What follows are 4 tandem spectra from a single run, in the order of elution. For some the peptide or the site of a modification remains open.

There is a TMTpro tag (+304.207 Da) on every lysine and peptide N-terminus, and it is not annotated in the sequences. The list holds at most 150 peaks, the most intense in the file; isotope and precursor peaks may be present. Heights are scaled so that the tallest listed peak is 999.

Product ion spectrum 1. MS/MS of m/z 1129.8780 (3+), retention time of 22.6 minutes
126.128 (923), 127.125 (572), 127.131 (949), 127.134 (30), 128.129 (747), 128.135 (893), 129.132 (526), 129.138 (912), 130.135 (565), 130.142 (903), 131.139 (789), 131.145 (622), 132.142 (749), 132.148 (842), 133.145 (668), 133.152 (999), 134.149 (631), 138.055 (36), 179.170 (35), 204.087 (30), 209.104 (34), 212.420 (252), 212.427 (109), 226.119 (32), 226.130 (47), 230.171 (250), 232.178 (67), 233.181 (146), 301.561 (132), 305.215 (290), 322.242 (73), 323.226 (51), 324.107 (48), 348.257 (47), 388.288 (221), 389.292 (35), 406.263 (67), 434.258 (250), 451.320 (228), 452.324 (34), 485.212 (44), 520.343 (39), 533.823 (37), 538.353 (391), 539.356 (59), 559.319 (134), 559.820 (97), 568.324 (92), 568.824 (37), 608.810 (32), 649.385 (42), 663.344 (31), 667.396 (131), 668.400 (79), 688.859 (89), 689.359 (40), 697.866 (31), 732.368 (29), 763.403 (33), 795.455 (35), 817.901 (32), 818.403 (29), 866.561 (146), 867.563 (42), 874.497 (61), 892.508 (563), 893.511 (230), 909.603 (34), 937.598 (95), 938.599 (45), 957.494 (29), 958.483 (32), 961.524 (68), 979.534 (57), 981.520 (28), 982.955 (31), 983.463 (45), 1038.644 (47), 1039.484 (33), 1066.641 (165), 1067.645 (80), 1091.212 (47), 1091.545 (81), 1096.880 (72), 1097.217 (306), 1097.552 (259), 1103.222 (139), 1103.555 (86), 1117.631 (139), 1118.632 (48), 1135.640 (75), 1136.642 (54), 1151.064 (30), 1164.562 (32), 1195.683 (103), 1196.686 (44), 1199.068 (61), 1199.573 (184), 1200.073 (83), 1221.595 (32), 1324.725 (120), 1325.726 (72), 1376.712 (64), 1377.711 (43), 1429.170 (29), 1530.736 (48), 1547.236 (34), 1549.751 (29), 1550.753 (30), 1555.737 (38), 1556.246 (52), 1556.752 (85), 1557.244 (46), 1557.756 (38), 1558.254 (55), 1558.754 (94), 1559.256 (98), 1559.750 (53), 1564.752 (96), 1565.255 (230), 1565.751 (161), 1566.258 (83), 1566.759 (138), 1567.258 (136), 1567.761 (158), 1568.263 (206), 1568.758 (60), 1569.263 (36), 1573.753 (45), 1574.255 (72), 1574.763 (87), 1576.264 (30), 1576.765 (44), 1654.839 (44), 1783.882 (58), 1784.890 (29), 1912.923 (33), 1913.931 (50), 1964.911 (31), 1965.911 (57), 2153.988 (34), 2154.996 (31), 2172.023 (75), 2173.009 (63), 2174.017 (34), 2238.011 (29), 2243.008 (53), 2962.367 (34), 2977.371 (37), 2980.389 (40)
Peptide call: EKAEEEGGSEEEGSDRS(+79.97)PQESK as its M+1 isotope
How sure: almost certain
Runners-up: none in contention
Modifications: phosphorylation on S17
Chemical formula: C117[13C]21H224N31[15N]6O58P
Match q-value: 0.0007
Taxon: Mus musculus
Assigned peaks:
y1 +K: 451.320
y2 +S: 538.353
y3 +E: 667.396
y4 +Q: 795.455
y5 +P: 892.508
b1 +E: 434.258
b2 +K: 866.561
b3 +A: 937.598
b4 +E: 1066.641
b4++: 533.823
b5 +E: 1195.683
b6 +E: 1324.725
b9++ +GGS: 763.403
b10 +E: 1654.839
b11 +E: 1783.882
b12 +E: 1912.923
b15 +GSD: 2172.023
b16++ +R: 1164.562
y2-H2O: 520.343
y3-H2O: 649.385
y5-H2O: 874.497
y6-H3PO4: 961.524
y7-H3PO4: 1117.631
y7-H3PO4++: 559.319
y10-H3PO4: 1376.712
y10-H3PO4++: 688.859
y12-H3PO4++: 817.901
y16-H3PO4: 1964.911
y16-H3PO4++: 982.955
b15-H2O: 2153.988
b17-H3PO4++: 1199.068
a1: 406.263
a3: 909.603
a4: 1038.644
precursor-H3PO4+++: 1096.880
internal PQ: 226.119
internal RS(+79.97): 324.107
tag ion: 305.215
tag reporter: 126.128
tag reporter: 127.125
tag reporter: 127.131
tag reporter: 127.134
tag reporter: 128.129
tag reporter: 128.135
tag reporter: 129.132
tag reporter: 129.138
tag reporter: 130.135
tag reporter: 130.142
tag reporter: 131.139
tag reporter: 131.145
tag reporter: 132.142
tag reporter: 132.148
tag reporter: 133.145
tag reporter: 133.152
tag reporter: 134.149
y1 isotope: 452.324
y2 isotope: 539.356
y7-H3PO4++ isotope: 559.820
y3 isotope: 668.400
y10-H3PO4++ isotope: 689.359
y12-H3PO4++ isotope: 818.403
b2 isotope: 867.563
y5 isotope: 893.511
b3 isotope: 938.599
y16-H3PO4++ isotope: 983.463
b4 isotope: 1067.645
precursor-H3PO4+++ isotope: 1097.217
precursor-H3PO4+++ 2nd isotope: 1097.552
y7-H3PO4 isotope: 1118.632
b5 isotope: 1196.686
b17-H3PO4++ isotope: 1199.573
b17-H3PO4++ 2nd isotope: 1200.073
b6 isotope: 1325.726
y10-H3PO4 isotope: 1377.711
b11 isotope: 1784.890
b12 isotope: 1913.931
y16-H3PO4 isotope: 1965.911
b15-H2O isotope: 2154.996
b15 isotope: 2173.009
b15 2nd isotope: 2174.017

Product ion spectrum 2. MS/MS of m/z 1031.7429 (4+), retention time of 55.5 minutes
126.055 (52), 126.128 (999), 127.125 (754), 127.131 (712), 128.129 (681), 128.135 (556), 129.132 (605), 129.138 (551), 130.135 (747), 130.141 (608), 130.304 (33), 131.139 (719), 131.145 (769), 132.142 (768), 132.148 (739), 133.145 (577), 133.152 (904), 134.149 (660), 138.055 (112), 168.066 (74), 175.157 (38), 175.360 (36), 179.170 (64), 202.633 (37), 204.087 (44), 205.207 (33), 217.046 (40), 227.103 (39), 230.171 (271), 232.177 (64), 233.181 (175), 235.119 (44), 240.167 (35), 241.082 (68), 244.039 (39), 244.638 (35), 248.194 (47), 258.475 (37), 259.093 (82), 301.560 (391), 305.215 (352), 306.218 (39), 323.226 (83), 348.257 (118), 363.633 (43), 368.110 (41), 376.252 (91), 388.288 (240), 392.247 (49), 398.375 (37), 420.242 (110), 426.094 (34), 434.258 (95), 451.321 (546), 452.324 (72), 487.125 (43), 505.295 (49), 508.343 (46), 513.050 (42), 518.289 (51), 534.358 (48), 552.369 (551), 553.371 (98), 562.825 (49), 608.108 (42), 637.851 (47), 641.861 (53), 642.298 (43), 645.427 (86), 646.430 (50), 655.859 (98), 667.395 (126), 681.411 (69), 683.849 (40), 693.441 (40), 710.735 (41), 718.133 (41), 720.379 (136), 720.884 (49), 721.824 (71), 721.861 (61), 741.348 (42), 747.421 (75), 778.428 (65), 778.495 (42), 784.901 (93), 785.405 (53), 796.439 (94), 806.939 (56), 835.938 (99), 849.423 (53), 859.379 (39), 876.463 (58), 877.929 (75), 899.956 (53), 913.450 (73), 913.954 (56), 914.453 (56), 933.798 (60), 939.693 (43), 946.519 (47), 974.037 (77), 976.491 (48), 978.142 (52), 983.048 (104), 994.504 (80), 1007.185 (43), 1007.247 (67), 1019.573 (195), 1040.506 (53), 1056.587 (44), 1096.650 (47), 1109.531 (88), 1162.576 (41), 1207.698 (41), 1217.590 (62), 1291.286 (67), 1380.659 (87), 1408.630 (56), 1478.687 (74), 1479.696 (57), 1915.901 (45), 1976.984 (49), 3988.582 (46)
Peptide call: EKEEGEEEEGAEEEEAAKDES(+79.97)EDTK as its M+1 isotope
How sure: almost certain
Runners-up: none in contention
Modifications: phosphorylation on S21
Chemical formula: C143[13C]28H273N32[15N]8O73P
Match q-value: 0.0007
Taxon: Mus musculus
Assigned peaks:
y1 +K: 451.321
y2 +T: 552.369
y3 +D: 667.395
y4 +E: 796.439
b1 +E: 434.258
b4++ +KEE: 562.825
b6++ +GE: 655.859
b7++ +E: 720.379
b8++ +E: 784.901
b9++ +E: 849.423
b10++ +G: 877.929
b11++ +A: 913.450
y2-H2O: 534.358
y4-H2O: 778.428
y6-H3PO4: 994.504
y7-H3PO4: 1109.531
y9-H3PO4++: 806.939
internal ES(+79.97)E: 426.094
tag ion: 305.215
tag reporter: 126.128
tag reporter: 127.125
tag reporter: 127.131
tag reporter: 128.129
tag reporter: 128.135
tag reporter: 129.132
tag reporter: 129.138
tag reporter: 130.135
tag reporter: 130.141
tag reporter: 131.139
tag reporter: 131.145
tag reporter: 132.142
tag reporter: 132.148
tag reporter: 133.145
tag reporter: 133.152
tag reporter: 134.149
tag ion isotope: 306.218
y1 isotope: 452.324
y2 isotope: 553.371
b7++ isotope: 720.884
b8++ isotope: 785.405
b11++ isotope: 913.954
b11++ 2nd isotope: 914.453

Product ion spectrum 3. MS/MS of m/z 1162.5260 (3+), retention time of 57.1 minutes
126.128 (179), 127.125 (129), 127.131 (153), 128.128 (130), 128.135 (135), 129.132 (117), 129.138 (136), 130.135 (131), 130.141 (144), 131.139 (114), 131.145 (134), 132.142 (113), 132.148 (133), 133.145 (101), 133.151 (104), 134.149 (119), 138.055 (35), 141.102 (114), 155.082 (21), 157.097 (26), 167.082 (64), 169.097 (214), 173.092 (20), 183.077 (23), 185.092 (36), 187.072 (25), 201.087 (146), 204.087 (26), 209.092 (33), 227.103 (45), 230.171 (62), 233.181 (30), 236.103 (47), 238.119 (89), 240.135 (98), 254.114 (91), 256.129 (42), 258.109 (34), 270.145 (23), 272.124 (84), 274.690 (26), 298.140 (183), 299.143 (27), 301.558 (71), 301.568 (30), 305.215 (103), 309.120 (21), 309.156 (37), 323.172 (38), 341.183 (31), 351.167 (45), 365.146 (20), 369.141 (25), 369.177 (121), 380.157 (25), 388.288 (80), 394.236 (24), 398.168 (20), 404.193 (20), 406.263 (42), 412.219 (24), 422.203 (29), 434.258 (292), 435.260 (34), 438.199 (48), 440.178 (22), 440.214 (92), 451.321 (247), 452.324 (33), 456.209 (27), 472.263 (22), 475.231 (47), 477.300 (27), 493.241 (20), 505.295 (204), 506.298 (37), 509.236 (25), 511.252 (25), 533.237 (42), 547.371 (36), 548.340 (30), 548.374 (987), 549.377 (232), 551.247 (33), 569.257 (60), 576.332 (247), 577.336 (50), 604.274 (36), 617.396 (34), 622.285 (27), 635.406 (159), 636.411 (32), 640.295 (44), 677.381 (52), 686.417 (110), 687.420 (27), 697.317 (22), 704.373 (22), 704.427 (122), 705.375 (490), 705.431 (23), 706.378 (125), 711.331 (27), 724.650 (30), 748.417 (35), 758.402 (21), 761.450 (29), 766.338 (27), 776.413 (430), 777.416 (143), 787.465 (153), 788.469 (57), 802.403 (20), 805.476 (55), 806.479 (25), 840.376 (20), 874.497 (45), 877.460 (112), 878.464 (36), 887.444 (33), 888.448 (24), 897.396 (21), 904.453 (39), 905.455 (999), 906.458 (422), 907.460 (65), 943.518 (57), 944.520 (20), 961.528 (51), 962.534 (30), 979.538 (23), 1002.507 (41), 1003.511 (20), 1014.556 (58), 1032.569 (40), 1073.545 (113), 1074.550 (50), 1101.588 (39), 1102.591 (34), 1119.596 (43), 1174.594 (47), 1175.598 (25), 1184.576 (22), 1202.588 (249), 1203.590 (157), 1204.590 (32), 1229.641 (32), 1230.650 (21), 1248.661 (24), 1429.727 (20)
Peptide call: EAAEAEPAEPSS(+79.97)PAAEAEGASASSTS(+79.97)SPK as its M+1 isotope
How sure: about even
Runners-up: EAAEAEPAEPSSPAAEAEGAS(+79.97)ASSTS(+79.97)SPK as its M+1 isotope - less likely; EAAEAEPAEPS(+79.97)SPAAEAEGASASSTS(+79.97)SPK as its M+1 isotope - less likely
The fragments leave the site open.
Taxon: Mus musculus
Assigned peaks (first sequence):
y1 +K: 451.321
y2 +P: 548.374
y2++: 274.690
y3 +S: 635.406
y4 +S(+79.97): 802.403
b1 +E: 434.258
b2 +A: 505.295
b3 +A: 576.332
b4 +E: 705.375
b5 +A: 776.413
b6 +E: 905.455
b7 +P: 1002.507
b8 +A: 1073.545
b9 +E: 1202.588
y3-H2O: 617.396
y4-H3PO4: 704.427
y5-H3PO4: 805.476
y7-H3PO4: 979.538
b5-H2O: 758.402
b6-H2O: 887.444
b9-H2O: 1184.576
a1: 406.263
a2: 477.300
a3: 548.340
a4: 677.381
a5: 748.417
a6: 877.460
a9: 1174.594
internal PA-CO: 141.102
internal PS-CO: 157.097
internal PS-H2O: 167.082
internal PA: 169.097
internal AE-CO: 173.092
internal AE-H2O: 183.077
internal PS: 185.092
internal EG: 187.072
internal AE: 201.087
internal EP-H2O: 209.092
internal EP: 227.103
internal PAA: 240.135
internal AAE-H2O: 254.114
internal AEG: 258.109
internal AAE: 272.124
internal AEP: 298.140
internal AEPA: 369.177
internal PAAEA: 440.214
internal PAAEAE: 569.257
tag ion: 305.215
tag reporter: 126.128
tag reporter: 127.125
tag reporter: 127.131
tag reporter: 128.128
tag reporter: 128.135
tag reporter: 129.132
tag reporter: 129.138
tag reporter: 130.135
tag reporter: 130.141
tag reporter: 131.139
tag reporter: 131.145
tag reporter: 132.142
tag reporter: 132.148
tag reporter: 133.145
tag reporter: 133.151
tag reporter: 134.149
internal AEP isotope: 299.143
b1 isotope: 435.260
y1 isotope: 452.324
b2 isotope: 506.298
y2 isotope: 549.377
b3 isotope: 577.336
y3 isotope: 636.411
y4-H3PO4 isotope: 705.431
b4 isotope: 706.378
b5 isotope: 777.416
y5-H3PO4 isotope: 806.479
a6 isotope: 878.464
b6-H2O isotope: 888.448
b6 isotope: 906.458
b6 2nd isotope: 907.460
b7 isotope: 1003.511
b8 isotope: 1074.550
a9 isotope: 1175.598
b9 isotope: 1203.590
b9 2nd isotope: 1204.590

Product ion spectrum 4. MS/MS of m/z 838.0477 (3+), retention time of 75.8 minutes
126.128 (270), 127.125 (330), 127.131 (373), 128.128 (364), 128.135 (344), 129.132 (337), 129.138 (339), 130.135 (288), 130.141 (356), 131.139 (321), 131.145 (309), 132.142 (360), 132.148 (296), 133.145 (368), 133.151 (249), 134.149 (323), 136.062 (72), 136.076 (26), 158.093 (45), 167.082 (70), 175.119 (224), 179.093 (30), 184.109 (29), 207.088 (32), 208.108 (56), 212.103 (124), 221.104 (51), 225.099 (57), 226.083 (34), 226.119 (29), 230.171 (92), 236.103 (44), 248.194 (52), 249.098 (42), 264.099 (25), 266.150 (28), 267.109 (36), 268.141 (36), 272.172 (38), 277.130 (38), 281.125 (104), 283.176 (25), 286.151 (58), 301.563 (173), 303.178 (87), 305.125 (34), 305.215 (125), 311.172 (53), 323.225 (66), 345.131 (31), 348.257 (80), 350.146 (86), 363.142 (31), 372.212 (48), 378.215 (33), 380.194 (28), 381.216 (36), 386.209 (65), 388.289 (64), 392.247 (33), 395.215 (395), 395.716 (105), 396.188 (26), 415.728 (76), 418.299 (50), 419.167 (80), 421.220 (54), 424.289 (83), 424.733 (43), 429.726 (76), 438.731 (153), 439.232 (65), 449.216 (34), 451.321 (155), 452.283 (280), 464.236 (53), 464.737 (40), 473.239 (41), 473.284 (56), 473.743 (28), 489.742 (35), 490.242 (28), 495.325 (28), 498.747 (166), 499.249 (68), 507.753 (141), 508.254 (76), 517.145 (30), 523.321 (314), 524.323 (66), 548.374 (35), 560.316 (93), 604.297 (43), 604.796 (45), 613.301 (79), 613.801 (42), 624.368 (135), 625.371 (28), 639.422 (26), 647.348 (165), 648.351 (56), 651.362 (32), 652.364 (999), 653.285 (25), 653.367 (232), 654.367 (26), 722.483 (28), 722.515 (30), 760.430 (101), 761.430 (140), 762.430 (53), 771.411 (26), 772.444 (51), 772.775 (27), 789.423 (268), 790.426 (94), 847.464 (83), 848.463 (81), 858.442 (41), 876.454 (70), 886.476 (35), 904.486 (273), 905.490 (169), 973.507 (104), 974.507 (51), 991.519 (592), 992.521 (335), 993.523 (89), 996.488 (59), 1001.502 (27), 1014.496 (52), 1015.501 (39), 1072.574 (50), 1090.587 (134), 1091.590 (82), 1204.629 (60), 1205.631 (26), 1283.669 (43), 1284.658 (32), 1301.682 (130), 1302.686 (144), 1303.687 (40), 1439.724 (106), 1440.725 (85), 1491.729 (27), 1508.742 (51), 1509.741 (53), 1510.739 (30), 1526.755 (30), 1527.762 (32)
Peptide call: FAEHSS(+79.97)S(+79.97)PNVSGSLSSGLQR as its M+1 isotope
How sure: highly likely
Runners-up: none in contention
Modifications: phosphorylation on S6 and phosphorylation on S7
Chemical formula: C93[13C]7H162N28[15N]2O41P2
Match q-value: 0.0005
Taxon: Mus musculus
Assigned peaks:
y1 +R: 175.119
y2 +Q: 303.178
y4 +GL: 473.284
y5 +S: 560.316
y6 +S: 647.348
y7 +L: 760.430
y8 +S: 847.464
y9 +G: 904.486
y10 +S: 991.519
y11 +V: 1090.587
y12 +N: 1204.629
y13 +P: 1301.682
b1 +F: 452.283
b2 +A: 523.321
b3 +E: 652.364
b4 +H: 789.423
b4++: 395.215
b5 +S: 876.454
b5++: 438.731
y1-NH3: 158.093
y2-NH3: 286.151
y9-H2O: 886.476
y10-H2O: 973.507
y11-H2O: 1072.574
y13-H2O: 1283.669
b4-H2O: 771.411
b4-H2O++: 386.209
b5-H2O: 858.442
b5-H2O++: 429.726
b6-H3PO4++: 473.239
a1: 424.289
a2: 495.325
a3: 624.368
a4: 761.430
a5: 848.463
internal PN-CO: 184.109
internal HS-H2O: 207.088
internal PN: 212.103
internal HS: 225.099
internal EH-H2O: 249.098
internal EH: 267.109
internal PNV: 311.172
tag ion: 305.215
tag reporter: 126.128
tag reporter: 127.125
tag reporter: 127.131
tag reporter: 128.128
tag reporter: 128.135
tag reporter: 129.132
tag reporter: 129.138
tag reporter: 130.135
tag reporter: 130.141
tag reporter: 131.139
tag reporter: 131.145
tag reporter: 132.142
tag reporter: 132.148
tag reporter: 133.145
tag reporter: 133.151
tag reporter: 134.149
b4++ isotope: 395.716
b5++ isotope: 439.232
b6-H3PO4++ isotope: 473.743
b2 isotope: 524.323
a3 isotope: 625.371
y6 isotope: 648.351
b3 isotope: 653.367
b3 2nd isotope: 654.367
a4 isotope: 762.430
b4 isotope: 790.426
y9 isotope: 905.490
y10-H2O isotope: 974.507
y10 isotope: 992.521
y10 2nd isotope: 993.523
y11 isotope: 1091.590
y12 isotope: 1205.631
y13 isotope: 1302.686
y13 2nd isotope: 1303.687

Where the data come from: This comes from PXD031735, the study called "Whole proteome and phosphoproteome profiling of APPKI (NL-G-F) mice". Sample source (organism): Mus musculus. Sample conditions: material: brain. The protein sample was treated with trypsin for digestion. Run on Q Exactive HF, fragmented with HCD.